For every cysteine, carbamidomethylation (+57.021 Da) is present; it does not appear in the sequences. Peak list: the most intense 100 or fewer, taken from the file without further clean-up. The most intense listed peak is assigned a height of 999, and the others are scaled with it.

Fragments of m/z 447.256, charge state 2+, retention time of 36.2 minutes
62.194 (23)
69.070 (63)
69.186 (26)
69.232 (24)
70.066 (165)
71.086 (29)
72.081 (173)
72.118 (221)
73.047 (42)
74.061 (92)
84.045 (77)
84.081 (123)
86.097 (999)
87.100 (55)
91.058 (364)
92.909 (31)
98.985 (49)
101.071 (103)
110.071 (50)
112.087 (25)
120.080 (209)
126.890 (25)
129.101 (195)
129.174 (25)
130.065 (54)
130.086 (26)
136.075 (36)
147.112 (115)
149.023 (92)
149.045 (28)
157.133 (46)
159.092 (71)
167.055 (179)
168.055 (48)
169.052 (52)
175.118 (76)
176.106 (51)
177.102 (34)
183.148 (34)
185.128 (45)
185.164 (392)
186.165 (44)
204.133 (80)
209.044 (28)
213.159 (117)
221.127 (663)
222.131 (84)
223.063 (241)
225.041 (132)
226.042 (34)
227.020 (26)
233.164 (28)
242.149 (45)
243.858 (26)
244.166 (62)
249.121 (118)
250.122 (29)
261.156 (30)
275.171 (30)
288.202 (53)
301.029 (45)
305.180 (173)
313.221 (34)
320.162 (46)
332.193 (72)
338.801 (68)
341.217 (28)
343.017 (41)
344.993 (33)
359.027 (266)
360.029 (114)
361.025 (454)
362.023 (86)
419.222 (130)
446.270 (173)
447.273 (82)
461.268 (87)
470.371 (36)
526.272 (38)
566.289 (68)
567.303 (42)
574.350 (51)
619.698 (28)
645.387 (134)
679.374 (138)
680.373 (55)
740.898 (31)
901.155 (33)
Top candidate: TFAIGVTGK (secure)
Modifications: none | Formula: C41H68N10O12 | Matched intensity: 40% | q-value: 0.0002 | Protein: PorV/PorQ family protein (NITMOv2_2288, A0A0K2GCV8) | Organism: Nitrospira moscoviensis | Residues whose order the peaks leave open: T1-F2, G5-V6
Peak assignments: 72.081 -> imm V, 74.061 -> a1, 84.081 -> imm K-NH3, 86.097 -> imm L/I, 87.100 -> imm L/I 13C, 120.080 -> imm F, 129.101 -> y1-H2O, 130.086 -> y1-NH3, 147.112 -> y1, 204.133 -> y2, 221.127 -> a2, 222.131 -> a2 13C, 242.149 -> internal AIG, 249.121 -> b2, 250.122 -> b2 13C, 305.180 -> y3, 320.162 -> b3, 332.193 -> internal FAI, 341.217 -> internal AIGV, 461.268 -> y5, 574.350 -> y6, 645.387 -> y7

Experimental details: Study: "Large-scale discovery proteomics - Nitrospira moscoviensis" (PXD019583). This sample is of Nitrospira moscoviensis origin. Experimental condition: run type: fraction series; strain: M-1; genome: NZ_CP011801.1; material: cells; medium: NOB mineral salts medium with nitrite; setting: membrane bioreactor, steady state; extract: soluble protein fraction, high pH reversed-phase fractionated; fraction: high pH fraction 5. Proteolysis: trypsin. The experiment used Q Exactive as its mass spectrometer.